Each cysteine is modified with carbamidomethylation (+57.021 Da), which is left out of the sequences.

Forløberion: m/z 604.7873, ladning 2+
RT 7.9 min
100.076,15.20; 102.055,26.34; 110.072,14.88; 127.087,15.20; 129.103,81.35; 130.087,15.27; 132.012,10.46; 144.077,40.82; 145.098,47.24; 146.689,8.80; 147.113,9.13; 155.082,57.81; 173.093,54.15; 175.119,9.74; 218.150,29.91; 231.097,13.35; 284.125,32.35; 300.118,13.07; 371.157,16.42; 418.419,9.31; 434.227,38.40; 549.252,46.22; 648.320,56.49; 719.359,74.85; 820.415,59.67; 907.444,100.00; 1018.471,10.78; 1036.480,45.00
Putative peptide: ATESTAVDSEAK - 99%
Modifications: none | Formula: C48H81N13O23 | Theoretical neutral mass: 1207.5568 Da | Precursor mass error: +2.7 ppm | Bond coverage: 9 of 11 | Species: Plasmodium falciparum | Order not fixed by the main ion series: A1-T2, S9-E10
Assigned peaks:
- y9, 907.44
- y1-H2O, 129.10
- y7, 719.36
- y8, 820.42
- b2-H2O, 155.08
- y6, 648.32
- b2, 173.09
- a2, 145.10
- y5, 549.25
- y10, 1036.48
- y4, 434.23
- b3-H2O, 284.13
- y2, 218.15
- imm. E, 102.06
- b4-H2O, 371.16
- y1-NH3, 130.09
- int(TE), 231.10
- y10-H2O, 1018.47
- y1, 147.11

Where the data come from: In terms of species, the sample is from Plasmodium falciparum 3D7. Experimental condition: strain: 3D7; material: gametocytes; extract: acid-extracted histones, in-gel digest. Cleaved with trypsin. Data acquired on Q Exactive Plus.